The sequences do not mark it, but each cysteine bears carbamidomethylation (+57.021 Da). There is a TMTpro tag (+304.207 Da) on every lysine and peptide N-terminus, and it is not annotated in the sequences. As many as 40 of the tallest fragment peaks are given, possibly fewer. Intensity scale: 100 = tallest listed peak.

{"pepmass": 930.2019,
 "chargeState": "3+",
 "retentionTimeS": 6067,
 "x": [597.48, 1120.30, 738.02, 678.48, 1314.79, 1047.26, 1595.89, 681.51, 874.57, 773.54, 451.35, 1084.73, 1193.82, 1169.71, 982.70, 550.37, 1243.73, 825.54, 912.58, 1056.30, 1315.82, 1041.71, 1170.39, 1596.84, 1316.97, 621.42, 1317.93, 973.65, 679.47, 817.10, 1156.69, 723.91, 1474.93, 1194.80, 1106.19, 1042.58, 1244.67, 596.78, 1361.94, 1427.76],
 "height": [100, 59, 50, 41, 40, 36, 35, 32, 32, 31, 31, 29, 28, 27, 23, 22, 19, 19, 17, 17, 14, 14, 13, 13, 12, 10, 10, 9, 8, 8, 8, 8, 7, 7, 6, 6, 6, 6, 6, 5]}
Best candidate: KVLEDPAIASDESFGAVK (99%)
PTMs: only the fixed ones | Calculated monoisotopic mass: 2787.5840 Da | Precursor error: -0.0 ppm | Matched intensity: 94% | Bonds covered: 12 of 17 | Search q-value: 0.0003 | Taxon: Homo sapiens | Measured neutral mass: 2787.584 Da
Interpreted peaks:
| m/z | ion |
|---|---|
| 451.35 | y1 |
| 550.37 | y2 |
| 597.48 | b5++ |
| 621.42 | y3 |
| 678.48 | y4 |
| 679.47 | y4 isotope |
| 681.51 | b7++ |
| 738.02 | b8++ |
| 773.54 | b9++ |
| 817.10 | b10++ |
| 825.54 | y5 |
| 874.57 | b11++ |
| 912.58 | y6 |
| 973.65 | b13-H2O++ |
| 982.70 | b13++ |
| 1041.71 | y7 |
| 1042.58 | y7 isotope |
| 1047.26 | b14-H2O++ |
| 1056.30 | b14++ |
| 1084.73 | b15++ |
| 1120.30 | b16++ |
| 1156.69 | y8 |
| 1169.71 | b17++ |
| 1193.82 | b5 |
| 1194.80 | b5 isotope |
| 1243.73 | y9 |
| 1244.67 | y9 isotope |
| 1314.79 | y10 |
| 1315.82 | y10 isotope |
| 1361.94 | b7 |
| 1427.76 | y11 |
| 1474.93 | b8 |
| 1595.89 | y13 |
| 1596.84 | y13 isotope |

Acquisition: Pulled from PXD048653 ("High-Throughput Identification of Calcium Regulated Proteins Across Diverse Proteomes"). Sampled organism(s): Homo sapiens. Proteome integral solubility alteration (PISA) thermal stability assays were used to find proteins whose thermostability changes with calcium, across human cell lysate, yeast lysate and mouse mitochondria. In these runs, HEK293T lysates treated with EGTA, calcium, magnesium or calcium plus magnesium were heated over a 42-62 °C gradient, and the soluble fractions were TMTpro-multiplexed and fractionated. Sample details: strain: HEK293T; material: cell lysate, soluble fraction after heating; treatment: thermal gradient 42-62 °C (PISA); fraction: 3. Proteins were cut into peptides with trypsin. The instrument in this experiment was Orbitrap Eclipse; ions were fragmented by CID. Fragments were measured at unit resolution, so match them within 0.5 m/z.